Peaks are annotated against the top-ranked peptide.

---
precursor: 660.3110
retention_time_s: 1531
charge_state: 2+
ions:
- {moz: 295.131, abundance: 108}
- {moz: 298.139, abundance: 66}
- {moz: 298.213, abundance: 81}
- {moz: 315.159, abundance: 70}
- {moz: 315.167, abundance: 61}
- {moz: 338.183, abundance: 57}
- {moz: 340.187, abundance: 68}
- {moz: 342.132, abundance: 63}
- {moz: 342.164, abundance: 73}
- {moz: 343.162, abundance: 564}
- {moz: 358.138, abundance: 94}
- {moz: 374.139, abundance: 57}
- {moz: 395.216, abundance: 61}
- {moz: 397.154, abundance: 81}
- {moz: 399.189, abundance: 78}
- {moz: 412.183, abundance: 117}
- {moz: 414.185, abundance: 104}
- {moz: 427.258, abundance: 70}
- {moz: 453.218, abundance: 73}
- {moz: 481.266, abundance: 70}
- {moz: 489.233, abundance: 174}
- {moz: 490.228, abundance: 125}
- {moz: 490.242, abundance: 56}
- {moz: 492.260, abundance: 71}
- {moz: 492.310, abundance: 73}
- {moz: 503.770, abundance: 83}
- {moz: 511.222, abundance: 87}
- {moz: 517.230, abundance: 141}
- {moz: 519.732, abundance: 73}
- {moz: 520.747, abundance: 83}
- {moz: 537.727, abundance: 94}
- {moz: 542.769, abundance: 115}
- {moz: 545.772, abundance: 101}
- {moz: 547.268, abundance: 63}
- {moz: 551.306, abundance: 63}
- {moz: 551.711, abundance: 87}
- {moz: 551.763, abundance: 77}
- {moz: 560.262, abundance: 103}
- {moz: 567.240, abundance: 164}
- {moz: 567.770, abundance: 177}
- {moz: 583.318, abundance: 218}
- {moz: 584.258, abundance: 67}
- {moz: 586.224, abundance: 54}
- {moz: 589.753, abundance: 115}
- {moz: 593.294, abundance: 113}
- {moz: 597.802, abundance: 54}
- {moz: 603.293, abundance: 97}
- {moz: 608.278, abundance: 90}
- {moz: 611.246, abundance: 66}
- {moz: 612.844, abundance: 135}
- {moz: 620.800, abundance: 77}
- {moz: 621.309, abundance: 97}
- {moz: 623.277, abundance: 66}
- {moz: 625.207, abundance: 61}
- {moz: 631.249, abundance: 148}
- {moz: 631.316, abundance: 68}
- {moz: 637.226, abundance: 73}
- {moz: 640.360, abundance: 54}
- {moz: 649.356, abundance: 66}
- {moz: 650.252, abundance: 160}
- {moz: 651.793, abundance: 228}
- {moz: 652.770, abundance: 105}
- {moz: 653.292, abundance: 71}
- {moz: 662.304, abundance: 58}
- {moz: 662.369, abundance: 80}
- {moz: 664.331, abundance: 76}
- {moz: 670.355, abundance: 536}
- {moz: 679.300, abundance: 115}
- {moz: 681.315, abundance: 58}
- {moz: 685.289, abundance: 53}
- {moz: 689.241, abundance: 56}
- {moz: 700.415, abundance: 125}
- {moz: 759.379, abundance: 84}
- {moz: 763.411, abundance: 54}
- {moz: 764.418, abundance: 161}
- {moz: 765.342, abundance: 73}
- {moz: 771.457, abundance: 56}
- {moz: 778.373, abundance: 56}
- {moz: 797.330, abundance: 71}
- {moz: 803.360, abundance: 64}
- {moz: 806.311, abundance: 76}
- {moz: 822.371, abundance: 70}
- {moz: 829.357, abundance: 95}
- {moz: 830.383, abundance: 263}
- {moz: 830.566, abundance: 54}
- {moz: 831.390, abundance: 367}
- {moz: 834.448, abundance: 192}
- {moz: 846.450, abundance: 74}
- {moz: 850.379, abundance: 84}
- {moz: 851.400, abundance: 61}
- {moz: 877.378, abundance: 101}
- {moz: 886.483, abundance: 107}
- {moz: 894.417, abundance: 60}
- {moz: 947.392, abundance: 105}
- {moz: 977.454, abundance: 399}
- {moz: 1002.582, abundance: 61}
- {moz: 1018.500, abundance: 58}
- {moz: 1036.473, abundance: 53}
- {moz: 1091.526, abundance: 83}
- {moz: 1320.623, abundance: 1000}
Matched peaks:
* 343.16 = b_3
* 670.36 = y_6
* 977.45 = y_8
* 830.38 = y_7
* 651.79 = p-NH3++
* 583.32 = y_5
* 489.23 = y_8++
* 650.25 = b_5
* 490.23 = b_4
* 545.77 = y_9++
* 603.29 = y_10++
* 315.17 = a_3
Potential peptides:
1) NDLFC[+57.0215]SGLEHK (confidence 99%)
Elemental formula: C56H86N16O19S; Monoisotopic mass: 1318.5976 Da; Error: +7.5 ppm; Explained intensity: 26%; Bonds covered: 6 of 10; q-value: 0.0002; Protein match: 3-methylmercaptopropionyl-CoA dehydrogenase (BruAb1_0435, Q57EV3); Residues: 244-254; Order not fixed by the main ion series: G7-K11
Another precursor seems to contribute: LAIM[+15.9949]DQDGANVR, 2+, precursor 659.82. Ions: b_3 298.21, y_6 631.32, y_7 759.38, b_7 803.36

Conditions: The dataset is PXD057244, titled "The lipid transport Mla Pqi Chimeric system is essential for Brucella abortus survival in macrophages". The sample originates from Brucella abortus. Enzyme used for proteolysis: trypsin. Instrument of acquisition: timsTOF Pro.